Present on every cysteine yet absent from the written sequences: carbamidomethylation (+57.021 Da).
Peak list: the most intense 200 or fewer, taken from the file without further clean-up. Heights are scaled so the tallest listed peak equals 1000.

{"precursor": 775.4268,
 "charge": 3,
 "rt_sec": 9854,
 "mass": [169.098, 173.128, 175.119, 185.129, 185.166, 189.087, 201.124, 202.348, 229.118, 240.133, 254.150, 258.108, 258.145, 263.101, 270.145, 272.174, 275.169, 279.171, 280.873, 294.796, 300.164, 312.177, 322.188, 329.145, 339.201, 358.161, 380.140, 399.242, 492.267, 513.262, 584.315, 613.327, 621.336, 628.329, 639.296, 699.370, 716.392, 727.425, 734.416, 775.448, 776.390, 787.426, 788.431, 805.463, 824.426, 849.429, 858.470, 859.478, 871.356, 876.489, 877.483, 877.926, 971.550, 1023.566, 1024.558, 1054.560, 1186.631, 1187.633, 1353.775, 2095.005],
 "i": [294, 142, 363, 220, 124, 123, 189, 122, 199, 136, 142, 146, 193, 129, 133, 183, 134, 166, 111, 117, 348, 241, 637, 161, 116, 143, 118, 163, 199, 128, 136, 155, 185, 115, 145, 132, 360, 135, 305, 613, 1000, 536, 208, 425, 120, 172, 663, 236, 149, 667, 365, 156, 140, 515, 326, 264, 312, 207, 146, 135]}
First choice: WLVGQLGSAAALDALAAAEQLQK [fairly high]
Molecular formula: C104H170N28O32 | Precursor mass error: +2.1 ppm | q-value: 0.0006 | Measured neutral mass: 2323.259 Da | Order taken from the database: W1-L2, G4-Q5, L6-A11, L12-A14, A18-L21, Q22-K23
Peak labels: 275.169 = y2, 716.392 = y6, 787.426 = y7, 858.470 = y8, 971.550 = y9, 300.164 = b2, 399.242 = b3, 584.315 = b5, 1054.560 = b11, 258.145 = y2-NH3, 628.329 = y5-NH3, 699.370 = y6-NH3, 824.426 = b8-NH3, 272.174 = a2, 329.145 = internal-AEQ, 788.431 = y7 isotope, 859.478 = y8 isotope

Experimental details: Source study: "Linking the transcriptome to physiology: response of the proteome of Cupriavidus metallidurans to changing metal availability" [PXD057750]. Sample origin: Cupriavidus metallidurans CH34. Sample details: medium: Tris-buffered mineral salt medium with sodium gluconate. Enzymatic digestion was performed using trypsin. Fragmentation was carried out by HCD, with Orbitrap Exploris 480 as the instrument.